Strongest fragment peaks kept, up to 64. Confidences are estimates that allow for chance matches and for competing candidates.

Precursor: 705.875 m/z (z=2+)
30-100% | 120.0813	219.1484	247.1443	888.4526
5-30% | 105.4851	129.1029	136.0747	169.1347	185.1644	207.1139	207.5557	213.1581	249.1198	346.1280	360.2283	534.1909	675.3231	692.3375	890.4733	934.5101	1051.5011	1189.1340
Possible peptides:
- FVLYPVPYQER: 90%
Molecular formula: C69H99N15O17
Monoisotopic mass: 1409.7343 Da
Intensity explained: 65%
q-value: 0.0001
From protein: Competence-induced protein Ccs4 (ccs4, A0A0H2UN59)
Residues: 400-410
Taxon: Streptococcus pneumoniae
Order not shown by the fragments: F1-V2, P5-V6, P7-R11
Peaks accounted for:
692.34: y5
888.45: y7
247.14: b2
360.23: b3
219.15: a2
185.16: internal VL-CO
213.16: internal VL
120.08: immonium F
136.07: immonium Y

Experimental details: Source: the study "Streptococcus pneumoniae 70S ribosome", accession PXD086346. The sample was obtained from Streptococcus pneumoniae TIGR4. Experimental condition: strain: TIGR4; material: purified 70S ribosome; extract: in-gel trypsin digest, three gel slices. enzyme=trypsin. Run on Q Exactive HF.